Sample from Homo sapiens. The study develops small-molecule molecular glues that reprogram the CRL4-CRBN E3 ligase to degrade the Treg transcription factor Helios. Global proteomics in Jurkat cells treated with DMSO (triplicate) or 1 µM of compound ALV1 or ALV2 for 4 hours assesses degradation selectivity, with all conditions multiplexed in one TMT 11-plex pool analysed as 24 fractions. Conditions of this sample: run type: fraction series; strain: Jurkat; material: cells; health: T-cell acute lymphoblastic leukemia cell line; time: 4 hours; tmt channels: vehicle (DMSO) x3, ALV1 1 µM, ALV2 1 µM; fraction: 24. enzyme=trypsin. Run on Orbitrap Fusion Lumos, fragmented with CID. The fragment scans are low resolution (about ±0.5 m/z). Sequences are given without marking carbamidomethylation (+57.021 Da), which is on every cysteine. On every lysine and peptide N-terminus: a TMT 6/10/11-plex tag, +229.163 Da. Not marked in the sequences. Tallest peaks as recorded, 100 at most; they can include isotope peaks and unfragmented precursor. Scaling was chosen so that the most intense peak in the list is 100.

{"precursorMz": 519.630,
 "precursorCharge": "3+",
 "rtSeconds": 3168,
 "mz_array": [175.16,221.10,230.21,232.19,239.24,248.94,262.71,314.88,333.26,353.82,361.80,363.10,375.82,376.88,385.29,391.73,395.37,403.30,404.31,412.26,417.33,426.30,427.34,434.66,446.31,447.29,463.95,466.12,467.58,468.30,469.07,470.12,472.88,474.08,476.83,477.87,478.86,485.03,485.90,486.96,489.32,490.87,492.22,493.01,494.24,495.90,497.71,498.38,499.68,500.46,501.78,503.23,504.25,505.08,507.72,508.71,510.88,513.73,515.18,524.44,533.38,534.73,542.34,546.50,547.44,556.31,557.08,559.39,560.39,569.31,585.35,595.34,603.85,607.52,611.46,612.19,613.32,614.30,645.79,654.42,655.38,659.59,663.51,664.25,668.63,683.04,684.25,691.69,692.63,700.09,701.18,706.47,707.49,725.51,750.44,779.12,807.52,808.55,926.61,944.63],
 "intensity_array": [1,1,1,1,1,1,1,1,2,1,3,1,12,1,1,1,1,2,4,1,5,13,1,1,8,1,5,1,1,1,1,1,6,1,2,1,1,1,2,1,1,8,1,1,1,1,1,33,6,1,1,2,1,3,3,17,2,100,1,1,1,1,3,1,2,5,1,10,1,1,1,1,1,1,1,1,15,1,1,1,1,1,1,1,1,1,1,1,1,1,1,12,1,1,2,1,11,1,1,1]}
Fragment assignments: 446.31 is y4; 559.39 is y5; 706.47 is y6; 807.52 is y7; 404.31 is y7 2+; 472.88 is y8 2+; 508.71 is y9 2+; 613.32 is b4; 750.44 is b5; 375.82 is b5 2+; 426.30 is b6 2+; 556.31 is b8 2+; 463.95 is y8-H2O 2+; 417.33 is b6-H2O 2+; 490.87 is b7-H2O 2+; 513.73 is p-H2O 3+; 447.29 is y4 M+1; 560.39 is y5 M+1; 614.30 is b4 M+1; 707.49 is y6 M+1; 808.55 is y7 M+1
Peptide: PNTAHTFIITGR, probability 99%
Calculated mass: 1555.8674 Da
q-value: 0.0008
From protein: FYVE, RhoGEF and PH domain-containing protein 3 (FGD3, Q5JSP0)
Protein's organism: Homo sapiens
Precursor neutral mass: 1555.868 Da
Order taken from the database: P1-T3, I9-R12